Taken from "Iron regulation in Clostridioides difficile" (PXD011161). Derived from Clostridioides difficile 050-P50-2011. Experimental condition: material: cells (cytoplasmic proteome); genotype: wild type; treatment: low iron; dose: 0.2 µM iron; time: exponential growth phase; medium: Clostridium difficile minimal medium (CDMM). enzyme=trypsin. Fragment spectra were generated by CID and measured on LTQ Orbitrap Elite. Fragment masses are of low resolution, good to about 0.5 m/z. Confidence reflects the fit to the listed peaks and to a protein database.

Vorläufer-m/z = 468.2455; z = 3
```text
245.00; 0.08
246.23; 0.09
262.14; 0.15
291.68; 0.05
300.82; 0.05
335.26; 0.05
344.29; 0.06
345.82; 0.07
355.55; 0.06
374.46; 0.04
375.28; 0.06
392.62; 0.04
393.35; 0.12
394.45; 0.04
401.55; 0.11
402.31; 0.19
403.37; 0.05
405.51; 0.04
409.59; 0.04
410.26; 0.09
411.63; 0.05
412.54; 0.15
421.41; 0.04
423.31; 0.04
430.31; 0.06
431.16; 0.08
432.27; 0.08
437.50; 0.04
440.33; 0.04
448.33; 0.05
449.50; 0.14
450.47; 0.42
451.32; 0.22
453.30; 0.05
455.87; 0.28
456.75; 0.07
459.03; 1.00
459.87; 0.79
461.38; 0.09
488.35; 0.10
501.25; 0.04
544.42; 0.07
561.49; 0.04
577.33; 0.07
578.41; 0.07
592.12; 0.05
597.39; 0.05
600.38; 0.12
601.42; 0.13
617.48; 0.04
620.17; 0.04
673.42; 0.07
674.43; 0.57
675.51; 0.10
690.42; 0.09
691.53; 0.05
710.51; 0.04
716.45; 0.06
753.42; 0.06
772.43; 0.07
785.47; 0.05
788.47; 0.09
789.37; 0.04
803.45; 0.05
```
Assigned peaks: 544.42 is y5; 601.42 is y6 +G; 716.45 is y7 +D; 803.45 is y8 +S; 673.42 is y13(2+); 449.50 is y13(3+); 501.25 is b5; 600.38 is b6 +V; 459.03 is b10(2+)
Suggested sequence: GRDATVSDGGLNLK 95%
Mods: none
Elemental formula: C57H99N19O22
Calculated monoisotopic mass: 1401.7212 Da
Explained intensity: 23%
Bond coverage: 7 of 13
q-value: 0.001
Precursor neutral mass: 1401.715 Da